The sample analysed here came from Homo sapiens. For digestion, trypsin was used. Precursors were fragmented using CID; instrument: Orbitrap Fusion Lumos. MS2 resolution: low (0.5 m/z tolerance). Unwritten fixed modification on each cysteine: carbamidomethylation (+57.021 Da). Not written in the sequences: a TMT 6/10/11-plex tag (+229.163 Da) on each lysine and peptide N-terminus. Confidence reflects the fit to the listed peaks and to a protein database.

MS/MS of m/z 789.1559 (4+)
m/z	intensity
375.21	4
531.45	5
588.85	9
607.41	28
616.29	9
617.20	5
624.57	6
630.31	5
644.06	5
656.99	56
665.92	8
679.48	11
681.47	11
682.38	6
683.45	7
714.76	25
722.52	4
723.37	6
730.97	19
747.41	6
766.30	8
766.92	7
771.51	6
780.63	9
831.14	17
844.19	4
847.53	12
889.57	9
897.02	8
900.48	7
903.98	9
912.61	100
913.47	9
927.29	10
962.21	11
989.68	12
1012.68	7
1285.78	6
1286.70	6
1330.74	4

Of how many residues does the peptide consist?
Number of residues: 23.

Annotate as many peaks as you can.
- 375.21: y3 +EAR
- 531.45: y7²⁺
- 588.85: y8²⁺ +D
- 624.57: y9²⁺ +A
- 681.47: y10²⁺ +N
- 730.97: y11²⁺ +V
- 766.30: y12²⁺ +A
- 831.14: y13²⁺ +E
- 912.61: y14²⁺ +Y
- 962.21: y15²⁺ +V
- 1012.68: y16²⁺ +T
- 900.48: b5
- 616.29: b8²⁺ +TET
- 1330.74: b9 +V
- 847.53: b12²⁺ +YEA
- 897.02: b13²⁺ +V
- 989.68: b15²⁺ +NA
- 656.99: b9-H2O²⁺

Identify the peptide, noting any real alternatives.
1. WQQEVTETVYEAVNADTDKIEAR (99%)

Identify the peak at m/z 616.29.
m/z 616.29 is due to b8²⁺, that is, the first 8 residues (WQQEVTET), charge 2+.

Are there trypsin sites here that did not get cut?
1 missed: after K19.